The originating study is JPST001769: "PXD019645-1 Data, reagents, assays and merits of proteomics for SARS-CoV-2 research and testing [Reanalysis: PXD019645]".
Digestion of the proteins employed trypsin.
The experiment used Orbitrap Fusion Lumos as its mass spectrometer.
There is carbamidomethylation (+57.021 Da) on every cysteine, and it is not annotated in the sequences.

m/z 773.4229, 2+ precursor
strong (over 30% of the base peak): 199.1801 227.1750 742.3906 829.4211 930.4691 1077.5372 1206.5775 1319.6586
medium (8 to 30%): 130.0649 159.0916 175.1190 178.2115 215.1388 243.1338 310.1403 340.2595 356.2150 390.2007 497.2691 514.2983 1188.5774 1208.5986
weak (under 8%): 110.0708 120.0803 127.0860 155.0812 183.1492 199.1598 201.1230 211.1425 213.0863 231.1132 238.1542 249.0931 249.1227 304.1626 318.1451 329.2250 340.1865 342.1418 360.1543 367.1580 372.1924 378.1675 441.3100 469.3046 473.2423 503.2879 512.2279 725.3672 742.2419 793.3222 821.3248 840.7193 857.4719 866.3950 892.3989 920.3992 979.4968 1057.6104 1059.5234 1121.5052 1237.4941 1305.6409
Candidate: LLIEFTSPMPLER
Certainty: 99%
Competing matches: nothing close
Modifications: none
Elemental formula: C71H116N16O20S
Calculated mass: 1544.8273 Da
Share of listed intensity explained: 81%
Bond coverage: 9 of 12
Explained peaks: y1 = 175.1190, y2 = 304.1626, y4 = 514.2983, y6 = 742.3906, y7 = 829.4211, y8 = 930.4691, y9 = 1077.5372, y10 = 1206.5775, y11 = 1319.6586, b2 = 227.1750, b3 = 340.2595, b4 = 469.3046, y4-NH3 = 497.2691, y6-NH3 = 725.3672, y9-H2O = 1059.5234, y10-H2O = 1188.5774, a2 = 199.1801, a4 = 441.3100, int. PL-CO = 183.1492, int. PL = 211.1425, int. IE-CO = 215.1388, int. FT-H2O = 231.1132, int. IE = 243.1338, int. FT = 249.1227, int. PLE = 340.1865, int. LIE = 356.2150, int. EFT-H2O = 360.1543, int. IEF-H2O = 372.1924, int. EFT = 378.1675, int. IEF = 390.2007, int. LIEF = 503.2879, imm. F = 120.0803